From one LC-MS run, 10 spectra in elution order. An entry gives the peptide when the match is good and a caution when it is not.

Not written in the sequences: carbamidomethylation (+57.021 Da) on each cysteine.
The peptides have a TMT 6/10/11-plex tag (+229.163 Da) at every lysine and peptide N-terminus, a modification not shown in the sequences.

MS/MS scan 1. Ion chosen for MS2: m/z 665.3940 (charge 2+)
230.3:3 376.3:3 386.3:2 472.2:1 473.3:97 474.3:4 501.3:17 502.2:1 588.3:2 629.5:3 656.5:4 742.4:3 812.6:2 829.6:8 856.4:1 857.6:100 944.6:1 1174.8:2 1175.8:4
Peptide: GVN(deam)QLDPK - 0.99
Assigned peaks: 857.6 (b6); 473.3 (y2 or a3); 501.3 (b3); 656.5 (parent-H2O(2+)); 629.5 (b4); 742.4 (b5); 376.3 (y1); 588.3 (y3); 812.6 (y5-NH3); 386.3 (b2); 502.2 (b3+i)

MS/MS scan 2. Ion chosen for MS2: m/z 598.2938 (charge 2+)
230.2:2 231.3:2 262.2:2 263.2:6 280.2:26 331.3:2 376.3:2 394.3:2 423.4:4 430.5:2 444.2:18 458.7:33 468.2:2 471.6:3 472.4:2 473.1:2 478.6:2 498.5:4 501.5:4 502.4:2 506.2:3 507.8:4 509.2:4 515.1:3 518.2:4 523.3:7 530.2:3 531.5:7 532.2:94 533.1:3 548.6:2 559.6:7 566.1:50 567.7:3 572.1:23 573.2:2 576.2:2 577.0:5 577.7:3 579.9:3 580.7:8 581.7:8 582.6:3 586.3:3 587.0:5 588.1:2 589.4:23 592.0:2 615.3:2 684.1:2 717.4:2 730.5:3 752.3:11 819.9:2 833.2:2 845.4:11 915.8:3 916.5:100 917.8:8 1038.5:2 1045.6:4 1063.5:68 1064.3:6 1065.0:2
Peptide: TIGGGDDAFN - 0.99
Assigned peaks: 916.5 (b8); 1063.5 (b9); 280.2 (y2); 589.4 (parent-H2O(2+)); 444.2 (b2); 752.3 (y8); 845.4 (b7); 263.2 (y2-NH3); 1045.6 (b9-H2O); 501.5 (b3); 730.5 (b6); 262.2 (y2-H2O); 331.3 (b1); 615.3 (b5)

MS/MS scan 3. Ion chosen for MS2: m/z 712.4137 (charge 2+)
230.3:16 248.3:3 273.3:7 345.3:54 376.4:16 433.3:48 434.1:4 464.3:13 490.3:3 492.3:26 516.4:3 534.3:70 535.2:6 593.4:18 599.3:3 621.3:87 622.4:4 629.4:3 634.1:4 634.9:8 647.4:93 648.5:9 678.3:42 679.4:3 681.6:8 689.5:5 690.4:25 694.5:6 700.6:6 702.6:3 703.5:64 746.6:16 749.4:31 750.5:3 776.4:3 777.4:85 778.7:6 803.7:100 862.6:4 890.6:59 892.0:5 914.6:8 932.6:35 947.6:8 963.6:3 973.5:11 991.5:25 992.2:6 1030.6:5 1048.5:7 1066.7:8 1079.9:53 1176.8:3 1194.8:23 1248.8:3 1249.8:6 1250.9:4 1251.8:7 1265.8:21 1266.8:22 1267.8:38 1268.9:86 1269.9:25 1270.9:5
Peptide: N(deam)FEGVLTGK - 0.99
Assigned peaks: 803.7 (y6); 647.4 (y4); 621.3 (b3); 777.4 (b5); 534.3 (y3); 703.5 (parent-H2O(2+)); 890.6 (b6); 345.3 (b1); 433.3 (y2); 678.3 (b4); 932.6 (y7); 492.3 (b2); 991.5 (b7); 593.4 (a3); 746.6 (y5); 376.4 (y1); 464.3 (a2); 973.5 (b7-H2O); 648.5 (y4+i); 914.6 (y7-H2O); 1048.5 (b8); 535.2 (y3+i); 1030.6 (b8-H2O); 622.4 (b3+i); 862.6 (a6); 679.4 (b4+i); 516.4 (y3-H2O); 963.6 (a7); 629.4 (y4-H2O)

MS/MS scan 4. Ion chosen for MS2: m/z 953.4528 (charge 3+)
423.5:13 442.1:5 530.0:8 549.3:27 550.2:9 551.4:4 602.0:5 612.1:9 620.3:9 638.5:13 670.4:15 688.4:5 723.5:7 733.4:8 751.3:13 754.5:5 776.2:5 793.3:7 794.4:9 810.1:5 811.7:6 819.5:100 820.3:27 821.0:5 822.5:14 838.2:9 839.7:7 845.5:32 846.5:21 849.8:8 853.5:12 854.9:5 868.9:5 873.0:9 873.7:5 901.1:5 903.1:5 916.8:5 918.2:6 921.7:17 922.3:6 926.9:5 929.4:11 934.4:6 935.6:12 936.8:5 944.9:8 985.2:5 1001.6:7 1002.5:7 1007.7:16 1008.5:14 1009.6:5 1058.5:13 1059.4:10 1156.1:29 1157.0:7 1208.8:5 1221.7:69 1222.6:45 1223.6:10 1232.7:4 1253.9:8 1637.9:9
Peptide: GYGYPAYGYPPQGSYYPQAPYGGR - 0.90
Assigned peaks: 819.5 (y15(2+)); 1221.7 (b9); 1222.6 (b9+i); 845.5 (y8); 549.3 (y5); 846.5 (y8+i); 1007.7 (b16(2+)); 670.4 (b4); 1058.5 (b8); 423.5 (y8(2+)); 929.4 (y17(2+)); 1059.4 (b8+i); 1637.9 (y15); 838.2 (b6); 620.3 (y6); 550.2 (y5+i); 1001.6 (b7); 901.1 (y16(2+))

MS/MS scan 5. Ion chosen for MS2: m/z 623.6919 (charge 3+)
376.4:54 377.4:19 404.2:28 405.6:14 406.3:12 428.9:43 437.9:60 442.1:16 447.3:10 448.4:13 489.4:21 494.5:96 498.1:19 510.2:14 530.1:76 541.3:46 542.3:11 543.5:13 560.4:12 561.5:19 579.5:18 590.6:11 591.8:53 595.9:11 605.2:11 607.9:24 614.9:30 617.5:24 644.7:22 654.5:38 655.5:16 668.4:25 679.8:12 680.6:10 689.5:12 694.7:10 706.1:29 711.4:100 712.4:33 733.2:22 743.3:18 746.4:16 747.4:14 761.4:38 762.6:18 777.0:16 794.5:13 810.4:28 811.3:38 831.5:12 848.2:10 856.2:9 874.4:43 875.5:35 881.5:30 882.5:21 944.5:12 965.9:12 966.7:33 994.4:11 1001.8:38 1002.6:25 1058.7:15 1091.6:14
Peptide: FAPDTLLAVGLHSAAR with an M+1 precursor - 0.99
Assigned peaks: 711.4 (y7); 530.1 (b8(2+)); 541.3 (y5); 874.4 (b6); 654.5 (y6); 761.4 (b5); 712.4 (y7+i); 881.5 (y9); 810.4 (y8); 404.2 (y4); 617.5 (parent-H2O(3+)); 607.9 (b10(2+)); 882.5 (y9+i); 498.1 (y10(2+) or y15(3+)); 762.6 (b5+i); 579.5 (b9(2+)); 746.4 (y15(2+)); 655.5 (y6+i); 542.3 (y5+i)

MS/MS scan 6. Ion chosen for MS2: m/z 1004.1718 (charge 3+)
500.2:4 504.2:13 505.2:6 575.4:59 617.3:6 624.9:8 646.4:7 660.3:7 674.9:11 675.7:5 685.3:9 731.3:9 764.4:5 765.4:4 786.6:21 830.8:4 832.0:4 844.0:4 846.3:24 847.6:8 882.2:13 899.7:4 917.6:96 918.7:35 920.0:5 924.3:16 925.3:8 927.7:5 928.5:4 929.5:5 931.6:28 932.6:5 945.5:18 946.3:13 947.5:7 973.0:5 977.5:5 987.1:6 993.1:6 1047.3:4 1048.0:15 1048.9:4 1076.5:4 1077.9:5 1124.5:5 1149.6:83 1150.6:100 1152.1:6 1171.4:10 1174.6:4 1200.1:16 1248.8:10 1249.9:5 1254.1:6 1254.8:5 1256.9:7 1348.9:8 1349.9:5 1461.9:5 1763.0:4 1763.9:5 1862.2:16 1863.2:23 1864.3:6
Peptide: LQTLTMPGNYLN(deam)GEVPQCFITNNR - 0.85; anything else - 0.15
Assigned peaks: 917.6 (b6); 1149.6 (y9); 575.4 (y9(2+)); 918.7 (b6+i); 931.6 (b15(2+)); 786.6 (b5); 1862.2 (b15); 924.3 (y7); 1048.0 (y18(2+)); 882.2 (b14(2+)); 504.2 (y4); 674.9 (b10(2+)); 1248.8 (y10); 685.3 (b4); 624.9 (y10(2+)); 1348.9 (b10); 925.3 (y7+i); 1254.1 (b20(2+)); 617.3 (y5); 1349.9 (b10+i); 1249.9 (y10+i); 764.4 (y6); 1763.9 (b14+i); 1461.9 (b11); 899.7 (b6-H2O); 1763.0 (b14); 832.0 (y14(2+))

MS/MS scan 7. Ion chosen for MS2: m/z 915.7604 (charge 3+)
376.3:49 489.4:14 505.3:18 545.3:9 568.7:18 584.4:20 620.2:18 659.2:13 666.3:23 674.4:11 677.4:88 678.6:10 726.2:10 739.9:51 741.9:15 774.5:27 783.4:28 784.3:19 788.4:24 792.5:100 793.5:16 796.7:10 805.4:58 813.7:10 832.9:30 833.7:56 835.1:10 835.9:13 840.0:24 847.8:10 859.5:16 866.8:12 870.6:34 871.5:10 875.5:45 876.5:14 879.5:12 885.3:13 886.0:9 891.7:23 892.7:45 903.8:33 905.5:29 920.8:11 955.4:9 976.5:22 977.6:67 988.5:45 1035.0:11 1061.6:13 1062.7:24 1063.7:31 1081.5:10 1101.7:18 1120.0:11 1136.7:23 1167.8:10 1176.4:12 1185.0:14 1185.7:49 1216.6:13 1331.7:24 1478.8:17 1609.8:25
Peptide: SVENQ(deam)AELDDFMCALDGDEK - 0.70; SVEN(deam)QAELDDFMCALDGDEK - 0.25
Localization is not certain.
Assigned peaks (top candidate): 792.5 (y5); 677.4 (y4); 977.6 (b15(2+)); 805.4 (b12(2+)); 739.9 (b11(2+)); 376.3 (y1); 1185.7 (b19(2+)); 988.5 (b7); 870.6 (y13-H2O(2+)); 1063.7 (b17(2+)); 905.5 (y6); 774.5 (y5-H2O); 1609.8 (b12); 788.4 (b5); 1331.7 (b10); 666.3 (b10(2+)); 1136.7 (y8); 976.5 (y7); 505.3 (y2); 1101.7 (b8); 1478.8 (b11); 793.5 (y5+i); 859.5 (b6); 885.3 (b13(2+)); 1216.6 (b9); 879.5 (y13(2+)); 1035.0 (b16(2+) or y16-H2O(2+)); 545.3 (b3)

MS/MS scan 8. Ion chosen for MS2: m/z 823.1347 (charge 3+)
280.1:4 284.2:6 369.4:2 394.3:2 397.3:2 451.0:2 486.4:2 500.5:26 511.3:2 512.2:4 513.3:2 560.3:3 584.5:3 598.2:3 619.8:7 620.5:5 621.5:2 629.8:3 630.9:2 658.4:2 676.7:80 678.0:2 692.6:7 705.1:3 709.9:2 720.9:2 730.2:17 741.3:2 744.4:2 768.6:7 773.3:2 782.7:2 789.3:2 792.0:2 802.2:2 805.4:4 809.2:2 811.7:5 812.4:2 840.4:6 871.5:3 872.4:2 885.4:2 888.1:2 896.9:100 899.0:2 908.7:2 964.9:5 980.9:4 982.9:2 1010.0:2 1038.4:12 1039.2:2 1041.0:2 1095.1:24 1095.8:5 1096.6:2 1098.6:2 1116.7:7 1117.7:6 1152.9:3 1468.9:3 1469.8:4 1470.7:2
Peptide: KAELVPAALPDDLPADINF - 0.99
Assigned peaks: 896.9 (b13(2+)); 676.7 (b9(2+) or y6); 500.5 (b5(2+)); 1095.1 (b17(2+)); 1038.4 (b16(2+)); 1116.7 (y10); 840.4 (b12(2+)); 1117.7 (y10+i); 980.9 (b15(2+)); 280.1 (y2); 584.5 (b7(2+)); 1468.9 (y14); 451.0 (b4(2+)); 782.7 (b11(2+))

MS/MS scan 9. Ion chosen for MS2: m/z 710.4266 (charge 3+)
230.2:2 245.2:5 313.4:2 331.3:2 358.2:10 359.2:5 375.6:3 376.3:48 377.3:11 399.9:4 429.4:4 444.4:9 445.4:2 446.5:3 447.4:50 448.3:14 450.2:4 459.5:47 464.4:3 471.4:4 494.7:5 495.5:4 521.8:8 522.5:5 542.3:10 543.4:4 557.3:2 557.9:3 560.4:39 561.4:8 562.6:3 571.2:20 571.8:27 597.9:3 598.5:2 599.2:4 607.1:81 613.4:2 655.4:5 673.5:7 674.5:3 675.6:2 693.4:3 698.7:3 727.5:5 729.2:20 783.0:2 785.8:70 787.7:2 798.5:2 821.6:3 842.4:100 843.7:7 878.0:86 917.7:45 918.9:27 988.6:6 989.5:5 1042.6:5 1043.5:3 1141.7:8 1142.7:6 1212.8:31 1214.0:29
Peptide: TIPSVAEDVAPFLIAK - 0.99
Assigned peaks: 842.4 (b14(2+)); 607.1 (b10(2+)); 785.8 (b13(2+)); 447.4 (y2); 376.3 (y1); 459.5 (y6(2+)); 917.7 (y6); 560.4 (y3); 1212.8 (b10); 1214.0 (b10+i); 571.2 (b9(2+)); 729.2 (b12(2+)); 448.3 (y2+i); 377.3 (y1+i); 358.2 (y1-H2O); 444.4 (b2); 521.8 (b8(2+)); 1141.7 (b9); 561.4 (y3+i); 843.7 (y14(2+)); 673.5 (y4); 1142.7 (b9+i); 1042.6 (b8); 727.5 (b5); 429.4 (y2-H2O); 674.5 (y4+i); 597.9 (b10-H2O(2+)); 1043.5 (b8+i); 331.3 (b1); 798.5 (b6); 445.4 (b2+i)

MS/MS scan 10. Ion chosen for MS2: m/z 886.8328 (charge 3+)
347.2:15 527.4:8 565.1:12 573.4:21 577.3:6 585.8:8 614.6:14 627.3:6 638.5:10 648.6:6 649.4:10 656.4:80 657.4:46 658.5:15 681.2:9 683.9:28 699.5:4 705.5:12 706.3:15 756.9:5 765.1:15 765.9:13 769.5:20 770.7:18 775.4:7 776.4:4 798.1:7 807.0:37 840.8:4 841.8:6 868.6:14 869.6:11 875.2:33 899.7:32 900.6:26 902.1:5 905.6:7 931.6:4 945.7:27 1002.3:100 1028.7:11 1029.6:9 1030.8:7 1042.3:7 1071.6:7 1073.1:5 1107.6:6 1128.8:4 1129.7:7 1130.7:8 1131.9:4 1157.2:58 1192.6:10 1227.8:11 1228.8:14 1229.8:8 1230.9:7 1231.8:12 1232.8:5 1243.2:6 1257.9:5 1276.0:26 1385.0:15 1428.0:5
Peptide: LELNEATAGVSITTCVLPLVATR with an M+1 precursor - 0.98
Assigned peaks: 656.4 (y6); 899.7 (b6); 769.5 (y7); 347.2 (y3); 765.1 (b13(2+)); 868.6 (y8); 614.6 (b10(2+)); 705.5 (b12-H2O(2+)); 1227.8 (b10); 1028.7 (y9); 638.5 (y6-H2O); 1129.7 (y10); 1071.6 (b8); 1428.0 (b12); 1128.8 (b9); 699.5 (b4)

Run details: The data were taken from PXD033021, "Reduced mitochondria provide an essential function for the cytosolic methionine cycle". The sample is from Paratrimastix pyriformis. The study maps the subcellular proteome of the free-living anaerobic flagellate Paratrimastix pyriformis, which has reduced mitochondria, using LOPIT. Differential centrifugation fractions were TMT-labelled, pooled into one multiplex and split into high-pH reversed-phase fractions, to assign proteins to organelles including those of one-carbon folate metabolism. Proteins were digested with trypsin. Fragmentation by CID; spectra measured on Orbitrap Fusion. Low-resolution MS/MS; allow 0.5 m/z on fragment masses.